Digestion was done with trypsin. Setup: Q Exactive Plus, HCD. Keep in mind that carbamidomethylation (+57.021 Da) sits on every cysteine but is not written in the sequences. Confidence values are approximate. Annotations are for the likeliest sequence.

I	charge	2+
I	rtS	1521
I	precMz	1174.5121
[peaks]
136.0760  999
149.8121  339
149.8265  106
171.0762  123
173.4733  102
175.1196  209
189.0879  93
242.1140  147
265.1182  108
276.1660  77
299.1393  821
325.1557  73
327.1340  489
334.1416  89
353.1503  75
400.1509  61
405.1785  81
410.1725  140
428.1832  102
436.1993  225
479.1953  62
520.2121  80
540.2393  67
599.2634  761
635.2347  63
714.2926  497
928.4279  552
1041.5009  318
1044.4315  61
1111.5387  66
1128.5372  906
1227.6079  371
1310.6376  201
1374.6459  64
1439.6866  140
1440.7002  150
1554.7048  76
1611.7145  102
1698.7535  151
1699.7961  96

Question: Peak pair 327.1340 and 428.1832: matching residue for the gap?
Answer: Difference 101.0492, in line with threonine (T) (residue mass 101.0477).

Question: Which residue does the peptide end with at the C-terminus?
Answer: It is arginine (R).

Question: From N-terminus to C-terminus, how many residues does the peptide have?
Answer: 19 residues.

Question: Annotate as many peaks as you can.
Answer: imm Y (136.0760), internal TS-H2O (171.0762), y1 (175.1196), internal TS (189.0879), internal YT (265.1182), y2 (276.1660), a2 (299.1393), b2 (327.1340), internal M[+15.9949]VS (334.1416), b3-H2O (410.1725), b3 (428.1832), y3 (436.1993), y4 (599.2634), y5 (714.2926), y6 (928.4279), y7 (1041.5009), y8 (1128.5372), y9 (1227.6079), y10-CH4SO (1310.6376), y10 (1374.6459), y11-CH4SO (1439.6866), y11-CH4SO 13C (1440.7002)

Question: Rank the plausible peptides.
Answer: YYTSASGDEM[+15.9949]VSLK[+86.0368]DYCTR
How sure: 90%
Alternative assignments: nothing close

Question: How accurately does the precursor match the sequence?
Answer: The error is +4.8 ppm, given a calculated m/z of 1174.5065.

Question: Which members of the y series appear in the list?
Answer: y1, y2, y3, y4, y5, y6, y7, y8, y9 and y10.

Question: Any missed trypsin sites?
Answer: It has none.